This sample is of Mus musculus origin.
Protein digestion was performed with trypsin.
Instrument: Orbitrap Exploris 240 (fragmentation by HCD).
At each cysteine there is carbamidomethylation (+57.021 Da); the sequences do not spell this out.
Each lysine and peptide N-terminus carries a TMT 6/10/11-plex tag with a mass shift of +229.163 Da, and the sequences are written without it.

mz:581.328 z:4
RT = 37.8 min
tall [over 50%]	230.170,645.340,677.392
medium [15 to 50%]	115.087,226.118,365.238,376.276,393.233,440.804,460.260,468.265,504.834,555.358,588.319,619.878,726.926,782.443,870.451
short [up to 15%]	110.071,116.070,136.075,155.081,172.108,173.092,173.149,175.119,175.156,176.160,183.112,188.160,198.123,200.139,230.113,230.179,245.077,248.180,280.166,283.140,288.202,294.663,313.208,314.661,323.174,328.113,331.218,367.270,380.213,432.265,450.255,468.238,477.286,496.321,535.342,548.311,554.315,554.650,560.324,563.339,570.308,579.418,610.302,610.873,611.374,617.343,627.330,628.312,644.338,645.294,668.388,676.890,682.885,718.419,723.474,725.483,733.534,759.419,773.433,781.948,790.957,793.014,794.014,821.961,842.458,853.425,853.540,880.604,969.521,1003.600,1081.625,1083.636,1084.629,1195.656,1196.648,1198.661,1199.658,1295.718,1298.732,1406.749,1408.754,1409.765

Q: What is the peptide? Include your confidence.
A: {"TEQGPQVDETQFKK": "99%"}

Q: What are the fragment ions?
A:
- int(GP), 155.081
- int(PQ-CO), 198.123
- int(PQ), 226.118
- int(TQ), 230.113
- cleaved tag, 230.170
- int(DE), 245.077
- int(QGP), 283.140
- b1, 331.218
- y2++, 367.270
- y1, 376.276
- a2, 432.265
- y3++, 440.804
- b2, 460.260
- y4-NH3++, 496.321
- y4++, 504.834
- y5++, 555.358
- a3, 560.324
- b3-H2O, 570.308
- b3, 588.319
- y6-H2O++, 610.873
- y6-H2O++ M+1, 611.374
- a4, 617.343
- y6++, 619.878
- b4-H2O, 627.330
- b4-NH3, 628.312
- b4, 645.340
- y7-H2O++, 668.388
- y7++, 677.392
- y8-NH3++, 718.419
- y8++, 726.926
- y2, 733.534
- y9-H2O++, 781.948
- y9-NH3++, 782.443
- y9++, 790.957
- a6, 842.458
- b6-NH3, 853.425
- b6, 870.451
- y3, 880.604
- b7, 969.521

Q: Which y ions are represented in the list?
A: y1, y2, y3, y4, y5, y6, y7, y8 and y9.

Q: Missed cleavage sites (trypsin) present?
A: Yes, 1: after K13.

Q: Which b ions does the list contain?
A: b1, b2, b3, b4, b6 and b7.